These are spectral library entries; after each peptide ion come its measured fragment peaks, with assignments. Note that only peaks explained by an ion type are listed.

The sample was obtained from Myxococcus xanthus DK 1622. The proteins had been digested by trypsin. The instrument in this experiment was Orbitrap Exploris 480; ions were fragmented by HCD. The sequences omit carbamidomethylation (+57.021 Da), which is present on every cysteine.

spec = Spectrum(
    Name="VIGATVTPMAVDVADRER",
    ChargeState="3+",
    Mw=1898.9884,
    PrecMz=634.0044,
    mzs=np.array([270.181, 329.181, 373.201, 424.254, 442.264, 460.265, 514.234, 629.815, 680.338, 729.872, 745.394, 780.397, 815.914, 835.421, 844.426, 900.971, 1241.600, 1258.617]),
    intensities=np.array([11, 2, 2, 3, 2, 6, 2, 15, 16, 11, 6, 23, 7, 9, 100, 6, 3, 3]),
    annotation=["b3", "GATV internal", "y6²⁺", "b5-H2O", "b5", "y3", "PMAVD internal", "y11²⁺", "y12²⁺", "y13²⁺", "y6", "y14²⁺", "y15²⁺", "y16-H2O²⁺", "y16²⁺", "y17²⁺", "y11-NH3", "y11"]
)
Probability correct: 99%

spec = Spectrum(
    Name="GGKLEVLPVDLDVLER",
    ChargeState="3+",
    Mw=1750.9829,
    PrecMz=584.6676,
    mzs=np.array([310.212, 312.155, 397.743, 417.246, 485.271, 516.314, 528.291, 631.340, 697.424, 744.423, 859.451, 958.525, 1008.570, 1055.578]),
    intensities=np.array([15, 22, 19, 15, 18, 32, 39, 50, 77, 33, 100, 26, 17, 39]),
    annotation=["VLP internal", "PVD internal", "b8²⁺", "y3", "b5", "y4", "y9²⁺", "y5", "b7", "y6", "y7", "y8", "b10", "y9"]
)
Probability correct: 99%